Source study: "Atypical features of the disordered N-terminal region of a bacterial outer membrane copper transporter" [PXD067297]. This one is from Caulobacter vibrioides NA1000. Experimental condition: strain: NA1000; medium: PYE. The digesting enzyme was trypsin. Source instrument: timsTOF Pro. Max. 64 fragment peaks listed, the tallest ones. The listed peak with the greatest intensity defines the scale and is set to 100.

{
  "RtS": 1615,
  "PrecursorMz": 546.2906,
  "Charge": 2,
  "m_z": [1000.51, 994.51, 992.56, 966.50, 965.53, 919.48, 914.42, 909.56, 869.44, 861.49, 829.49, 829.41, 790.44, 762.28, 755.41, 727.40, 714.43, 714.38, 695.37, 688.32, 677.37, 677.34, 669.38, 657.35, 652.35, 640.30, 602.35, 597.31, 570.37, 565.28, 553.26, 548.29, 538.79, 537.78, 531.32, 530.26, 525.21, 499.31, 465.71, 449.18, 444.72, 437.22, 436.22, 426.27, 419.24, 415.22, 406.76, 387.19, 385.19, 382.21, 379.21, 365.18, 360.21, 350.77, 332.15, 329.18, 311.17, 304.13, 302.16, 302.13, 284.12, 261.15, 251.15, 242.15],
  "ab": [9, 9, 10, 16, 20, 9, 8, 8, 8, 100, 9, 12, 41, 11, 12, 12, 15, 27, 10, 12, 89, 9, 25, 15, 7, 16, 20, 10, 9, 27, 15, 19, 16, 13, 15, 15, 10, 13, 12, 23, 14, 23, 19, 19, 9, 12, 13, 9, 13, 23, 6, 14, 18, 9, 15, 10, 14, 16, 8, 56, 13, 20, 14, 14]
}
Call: TQ[Deamidated]ALIQASMK 0.98
Mods: deamidation on Q2; Error: -2.4 ppm; Bond coverage: 5 of 9; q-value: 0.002; Measured neutral mass: 1090.567 Da; Order taken from the database: T1-Q2, I5-Q6, S8-K10
Assignments:
y3: 365.18
y4: 436.22
y6: 677.37
y7: 790.44
y8: 861.49
b3: 302.13
b4: 415.22
b7: 727.40
b3-H2O: 284.12
prec-NH3++: 537.78